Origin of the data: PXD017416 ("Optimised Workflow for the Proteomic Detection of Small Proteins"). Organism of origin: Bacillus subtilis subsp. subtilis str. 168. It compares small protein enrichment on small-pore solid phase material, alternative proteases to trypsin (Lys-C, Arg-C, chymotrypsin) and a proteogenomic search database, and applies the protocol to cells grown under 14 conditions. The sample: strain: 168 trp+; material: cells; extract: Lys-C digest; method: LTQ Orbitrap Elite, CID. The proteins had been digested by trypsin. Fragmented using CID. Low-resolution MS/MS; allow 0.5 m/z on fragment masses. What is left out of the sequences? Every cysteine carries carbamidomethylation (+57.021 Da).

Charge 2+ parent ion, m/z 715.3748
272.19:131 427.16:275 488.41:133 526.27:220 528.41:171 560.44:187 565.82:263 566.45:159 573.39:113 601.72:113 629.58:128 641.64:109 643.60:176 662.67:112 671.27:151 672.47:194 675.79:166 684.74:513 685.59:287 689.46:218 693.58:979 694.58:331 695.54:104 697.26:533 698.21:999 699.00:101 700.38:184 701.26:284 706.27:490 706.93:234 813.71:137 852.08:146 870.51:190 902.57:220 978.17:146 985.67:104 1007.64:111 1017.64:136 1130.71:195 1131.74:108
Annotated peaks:
560.44 y(5)
689.46 y(6)
902.57 y(8)
1017.64 y(9)
1130.71 y(10)
565.82 y(10) 2+
528.41 b(4)
870.51 b(7)
672.47 y(6)-NH3
272.19 a(2)
706.27 precursor-H2O 2+
1131.74 y(10) isotope
Match: WILDNVEGAREK, probability 90%
PTMs: none
Molecular formula: C63H100N18O20
Precursor mass error: -0.8 ppm
Explained intensity: 26%
Bonds covered: 5 of 11
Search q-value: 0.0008
Source protein: Glycerol kinase (glpK, P18157)
Location: 142-153
Protein's organism: Bacillus subtilis
Neutral mass: 1428.735 Da
Residues whose order the peaks leave open: W1-I2, N5-V6, G8-K12